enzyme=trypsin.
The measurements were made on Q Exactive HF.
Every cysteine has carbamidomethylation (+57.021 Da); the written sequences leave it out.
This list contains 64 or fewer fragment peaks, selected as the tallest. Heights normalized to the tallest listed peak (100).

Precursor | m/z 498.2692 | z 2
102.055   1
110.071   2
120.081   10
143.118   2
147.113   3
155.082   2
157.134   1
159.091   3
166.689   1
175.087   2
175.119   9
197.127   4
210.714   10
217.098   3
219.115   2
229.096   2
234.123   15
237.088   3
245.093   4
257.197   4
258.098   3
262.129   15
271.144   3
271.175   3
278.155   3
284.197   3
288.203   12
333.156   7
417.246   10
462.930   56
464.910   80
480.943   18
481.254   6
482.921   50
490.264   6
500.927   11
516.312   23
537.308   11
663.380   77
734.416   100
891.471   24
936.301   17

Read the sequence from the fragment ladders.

The precursor ion (m/z 498.2692, charge 2+) has a neutral mass of 994.524 Da.

Starting from water plus a proton (19.018), the y series reads from the C-terminus:
y1 175.119: +156.101 = R
y2 288.203: +113.084 = L/I
y3 417.246: +129.043 = E
y4 516.312: +99.066 = V
y5 663.380: +147.068 = F
y6 734.416: +71.036 = A
Delta mass, final y ion to intact peptide (MH+): 261.12 = a gap that could be F + N

Partial sequence: <261.12>AFVELR. Each L may be isoleucine.

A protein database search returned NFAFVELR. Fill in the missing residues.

- NF: calculated 261.111, observed 261.12
Peptide mass: 994.524 Da (calculated).

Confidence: confident
Peak labels: 102.055 = E immonium | 120.081 = F immonium | 175.119 = y1 | 219.115 = FA internal | 234.123 = a2 | 245.093 = b2-NH3 | 271.175 = y2-NH3 | 288.203 = y2 | 333.156 = b3 | 417.246 = y3 | 516.312 = y4 | 663.380 = y5 | 734.416 = y6